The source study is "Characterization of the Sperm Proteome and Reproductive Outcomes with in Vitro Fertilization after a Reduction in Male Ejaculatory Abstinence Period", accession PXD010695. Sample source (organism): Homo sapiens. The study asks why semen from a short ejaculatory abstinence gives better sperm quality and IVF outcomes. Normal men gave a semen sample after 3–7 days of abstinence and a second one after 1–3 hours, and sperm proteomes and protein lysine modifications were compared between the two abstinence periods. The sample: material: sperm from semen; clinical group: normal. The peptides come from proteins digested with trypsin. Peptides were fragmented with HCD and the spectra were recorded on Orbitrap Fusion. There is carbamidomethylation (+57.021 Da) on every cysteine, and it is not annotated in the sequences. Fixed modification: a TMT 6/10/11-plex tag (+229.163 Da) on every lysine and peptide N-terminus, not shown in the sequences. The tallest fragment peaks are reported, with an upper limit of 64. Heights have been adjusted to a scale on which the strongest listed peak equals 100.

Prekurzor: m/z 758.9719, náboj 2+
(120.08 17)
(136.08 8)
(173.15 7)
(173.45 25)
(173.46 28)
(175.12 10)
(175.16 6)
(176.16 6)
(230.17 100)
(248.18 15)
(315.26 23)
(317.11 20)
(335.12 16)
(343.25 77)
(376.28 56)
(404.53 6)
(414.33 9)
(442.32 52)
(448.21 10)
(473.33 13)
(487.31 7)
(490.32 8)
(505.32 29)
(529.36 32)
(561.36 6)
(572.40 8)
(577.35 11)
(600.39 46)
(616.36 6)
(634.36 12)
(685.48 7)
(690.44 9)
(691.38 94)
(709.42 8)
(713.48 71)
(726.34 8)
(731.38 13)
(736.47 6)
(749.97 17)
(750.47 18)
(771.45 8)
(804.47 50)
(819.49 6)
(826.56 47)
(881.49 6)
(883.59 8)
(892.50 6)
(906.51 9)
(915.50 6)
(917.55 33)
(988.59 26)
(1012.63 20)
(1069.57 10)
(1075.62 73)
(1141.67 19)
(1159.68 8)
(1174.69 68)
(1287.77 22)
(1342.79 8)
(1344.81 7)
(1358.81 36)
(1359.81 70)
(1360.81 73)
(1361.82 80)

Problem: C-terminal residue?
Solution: It is lysine (K).

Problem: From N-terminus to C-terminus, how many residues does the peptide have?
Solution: 10 residues in total.

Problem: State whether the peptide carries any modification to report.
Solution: No reportable modification.

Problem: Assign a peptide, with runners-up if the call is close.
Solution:
1. LVSALIGEEK (very high, 99%)

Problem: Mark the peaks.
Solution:
mz,ion
376.28,y1
505.32,y2
634.36,y3
691.38,y4
804.47,y5
917.55,y6
988.59,y7
1075.62,y8
1174.69,y9
343.25,b1
442.32,b2
529.36,b3
600.39,b4
713.48,b5
826.56,b6
883.59,b7
1012.63,b8
1141.67,b9
487.31,y2-H2O
315.26,a1
414.33,a2
572.40,a4
685.48,a5
749.97,parent-H2O^2+
230.17,whole tag
750.47,parent-H2O^2+ M+1

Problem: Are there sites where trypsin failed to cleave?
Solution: No missed sites.